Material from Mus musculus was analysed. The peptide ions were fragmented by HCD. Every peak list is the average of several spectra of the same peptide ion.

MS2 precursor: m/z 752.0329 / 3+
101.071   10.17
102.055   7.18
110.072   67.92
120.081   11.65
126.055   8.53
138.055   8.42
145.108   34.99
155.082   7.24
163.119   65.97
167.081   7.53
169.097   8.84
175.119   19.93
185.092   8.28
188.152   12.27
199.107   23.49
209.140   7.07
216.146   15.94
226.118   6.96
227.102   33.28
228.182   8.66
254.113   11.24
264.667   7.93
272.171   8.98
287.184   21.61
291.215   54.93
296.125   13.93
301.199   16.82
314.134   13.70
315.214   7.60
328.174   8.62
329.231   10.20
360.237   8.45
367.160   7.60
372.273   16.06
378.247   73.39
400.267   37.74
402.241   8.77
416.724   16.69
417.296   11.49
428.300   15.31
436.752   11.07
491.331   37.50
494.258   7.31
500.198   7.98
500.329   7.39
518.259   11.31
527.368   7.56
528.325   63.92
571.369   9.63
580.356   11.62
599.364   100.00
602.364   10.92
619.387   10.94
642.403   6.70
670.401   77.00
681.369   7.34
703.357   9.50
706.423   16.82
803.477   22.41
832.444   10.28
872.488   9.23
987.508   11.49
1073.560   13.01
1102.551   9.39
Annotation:
b5 599.364
b6 670.401
y2 378.247
b4 528.325
y1 291.215
b3 400.267
y3 491.331
tag ion 145.108
internal-PE 227.102
internal-PE-CO 199.107
y6 803.477
b2 287.184
y5 706.423
a3 372.273
b1 216.146
internal-PES-H2O 296.125
internal-PES 314.134
a1 188.152
y7-H3PO4^2 436.752
y4 619.387
y4-NH3 602.364
Q immonium 101.071
a5 571.369
y9-H3PO4 1102.551
y7-H3PO4 872.488
internal-AP 169.097
y6^2 402.241
y2-H2O 360.237
internal-PS 185.092
internal-PESAD 500.198
internal-PS-H2O 167.081
a4 500.329
E immonium 102.055
a6 642.403
Best hit: (itraq4)-AALQAAPESADDS(ph)PSQLSK(itraq4)
Match confidence: 0.95
Mods: an iTRAQ 4-plex tag on the N-terminus, phosphorylation on S13 and an iTRAQ 4-plex tag on K19; Formula: C86[13C]6H153N24[15N]2O37P; Bond coverage: 12 of 18; From protein: Forkhead box protein O3 (Foxo3, Q9WVH4); Residues whose order the peaks leave open: P7-S13